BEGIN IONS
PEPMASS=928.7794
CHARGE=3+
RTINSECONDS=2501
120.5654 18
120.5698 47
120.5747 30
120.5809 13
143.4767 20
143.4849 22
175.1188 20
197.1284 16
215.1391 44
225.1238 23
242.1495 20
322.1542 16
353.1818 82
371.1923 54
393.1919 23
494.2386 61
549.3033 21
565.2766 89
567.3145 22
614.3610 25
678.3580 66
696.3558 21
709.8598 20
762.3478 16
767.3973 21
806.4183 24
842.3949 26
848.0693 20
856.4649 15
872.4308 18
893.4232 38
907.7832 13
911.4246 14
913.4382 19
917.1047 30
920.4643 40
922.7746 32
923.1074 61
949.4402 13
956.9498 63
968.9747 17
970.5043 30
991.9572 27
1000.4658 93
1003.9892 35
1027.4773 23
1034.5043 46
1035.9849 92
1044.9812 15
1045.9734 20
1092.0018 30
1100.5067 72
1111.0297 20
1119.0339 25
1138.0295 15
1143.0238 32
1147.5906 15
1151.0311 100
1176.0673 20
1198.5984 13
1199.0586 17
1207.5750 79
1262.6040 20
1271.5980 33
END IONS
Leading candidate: ELQLTEASSQKC(triox)RDLNNQLATAM(ox)R [more likely than not, 75%]; else none of these [less likely, 25%]
Fragment annotation:
y1 175.1188
a2 215.1391
b2-H2O 225.1238
int(LQ) 242.1495
y2 322.1542
b3-H2O 353.1818
b3 371.1923
y3 393.1919
y4 494.2386
y5 565.2766
b5-H2O 567.3145
y6-CH4SO 614.3610
y6 678.3580
b6-H2O 696.3558
y12^2+ 709.8598
b7-H2O 767.3973
y7 806.4183
y22^3+ 848.0693
y8-CH4SO 856.4649
b8 872.4308
y15^2+ 913.4382
y8 920.4643
p-H2O^3+ 922.7746
p-NH3^3+ 923.1074
y16^2+ 956.9498
y9-CH4SO 970.5043
y17-NH3^2+ 991.9572
y17^2+ 1000.4658
y18-CH4SO^2+ 1003.9892
y18-NH3^2+ 1027.4773
y9 1034.5043
y18^2+ 1035.9849
b18-H2O^2+ 1044.9812
y19-NH3^2+ 1092.0018
y19^2+ 1100.5067
y20-CH4SO^2+ 1119.0339
y10 1147.5906
y20^2+ 1151.0311
b11-NH3 1198.5984
y21-NH3^2+ 1199.0586
y21^2+ 1207.5750
y11 1262.6040
y22^2+ 1271.5980

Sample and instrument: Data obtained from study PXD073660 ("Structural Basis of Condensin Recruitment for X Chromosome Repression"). Sample species: Caenorhabditis elegans. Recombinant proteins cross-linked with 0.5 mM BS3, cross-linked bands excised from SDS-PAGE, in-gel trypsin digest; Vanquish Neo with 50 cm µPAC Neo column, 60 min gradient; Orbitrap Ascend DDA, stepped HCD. The sample was digested using trypsin. Instrument = Orbitrap Ascend.